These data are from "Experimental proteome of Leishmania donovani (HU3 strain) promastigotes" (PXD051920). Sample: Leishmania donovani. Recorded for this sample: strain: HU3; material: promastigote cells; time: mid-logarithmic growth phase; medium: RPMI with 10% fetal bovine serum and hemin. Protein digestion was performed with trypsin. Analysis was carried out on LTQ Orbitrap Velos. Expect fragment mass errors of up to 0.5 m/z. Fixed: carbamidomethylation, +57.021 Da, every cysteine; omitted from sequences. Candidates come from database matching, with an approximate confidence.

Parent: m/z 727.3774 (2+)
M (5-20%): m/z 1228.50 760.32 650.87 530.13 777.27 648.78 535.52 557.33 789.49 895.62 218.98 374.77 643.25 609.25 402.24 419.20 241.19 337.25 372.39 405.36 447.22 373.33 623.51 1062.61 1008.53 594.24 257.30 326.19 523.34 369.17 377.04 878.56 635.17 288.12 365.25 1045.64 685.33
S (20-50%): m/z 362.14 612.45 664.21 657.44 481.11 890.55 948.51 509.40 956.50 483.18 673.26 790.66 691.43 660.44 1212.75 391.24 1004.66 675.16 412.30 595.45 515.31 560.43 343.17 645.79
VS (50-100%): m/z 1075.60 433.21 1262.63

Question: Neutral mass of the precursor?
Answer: 1452.740 Da. Working: subtract the proton mass 1.00728 from the m/z, then multiply by 2.

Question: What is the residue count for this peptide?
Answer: A total of 13 residues.

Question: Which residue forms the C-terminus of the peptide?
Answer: R (arginine).

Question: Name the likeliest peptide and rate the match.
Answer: QLHANTETLAAER
ID confidence: near certain, 99%

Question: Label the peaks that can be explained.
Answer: y6 (660.44), y7 (789.49), y8 (890.55), y9 (1004.66), y10 (1075.60), y11 (1212.75), b8 (895.62), b9 (1008.53), b4-NH3 (433.21), b8-NH3 (878.56), b10-NH3 (1062.61), b12-NH3 (1262.63)

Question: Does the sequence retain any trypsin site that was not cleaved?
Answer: The peptide contains none.

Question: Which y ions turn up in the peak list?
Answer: y6, y7, y8, y9, y10 and y11.

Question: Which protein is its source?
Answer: Uncharacterized protein (CGC21_0845, A0A504Y6F1), residues 211 to 223; number of other genes with the same peptide: 2.

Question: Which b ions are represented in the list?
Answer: b8 and b9.